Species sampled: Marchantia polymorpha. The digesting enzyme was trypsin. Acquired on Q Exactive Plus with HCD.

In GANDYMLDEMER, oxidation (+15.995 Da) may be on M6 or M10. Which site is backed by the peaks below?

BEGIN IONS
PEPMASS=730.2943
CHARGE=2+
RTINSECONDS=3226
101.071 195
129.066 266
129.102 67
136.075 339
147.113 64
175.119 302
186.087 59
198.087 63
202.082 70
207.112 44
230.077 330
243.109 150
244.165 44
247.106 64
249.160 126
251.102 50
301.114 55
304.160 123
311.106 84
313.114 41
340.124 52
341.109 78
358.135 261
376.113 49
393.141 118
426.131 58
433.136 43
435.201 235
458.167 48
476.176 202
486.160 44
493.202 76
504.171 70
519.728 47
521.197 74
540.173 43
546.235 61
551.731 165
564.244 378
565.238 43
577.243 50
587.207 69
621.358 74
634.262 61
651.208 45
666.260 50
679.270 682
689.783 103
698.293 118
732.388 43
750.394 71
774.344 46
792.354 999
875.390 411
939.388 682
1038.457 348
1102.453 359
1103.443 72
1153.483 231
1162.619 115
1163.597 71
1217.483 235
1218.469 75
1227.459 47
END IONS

Localization to M6 is in line with y4 at 564.244, y5 at 679.270 and y6 at 792.354; localization to M10 is not. site: M6 | peptide: GANDYM(ox)LDEMER.

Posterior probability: 99%
Matched peaks: 101.07 a2; 129.07 b2; 136.08 Y immonium; 175.12 y1; 186.09 internal-AN; 202.08 internal-ND-CO; 230.08 internal-ND; 243.11 b3; 301.11 internal-AND; 304.16 y2; 311.11 internal-YM(ox); 340.12 b4-H2O; 341.11 b4-NH3; 358.14 b4; 393.14 internal-NDY; 426.13 internal-DYM(ox); 435.20 y3; 493.20 a5; 504.17 b5-NH3; 519.73 y8-CH4SO^2+; 521.20 b5; 540.17 internal-NDYM(ox); 546.24 y4-H2O; 551.73 y8^2+; 564.24 y4; 634.26 y10-CH4SO^2+; 651.21 b6-NH3; 666.26 y10^2+; 679.27 y5; 698.29 parent-CH4SO^2+; 774.34 y6-H2O; 792.35 y6; 875.39 y7-CH4SO; 939.39 y7; 1038.46 y8-CH4SO; 1102.45 y8; 1153.48 y9-CH4SO; 1217.48 y9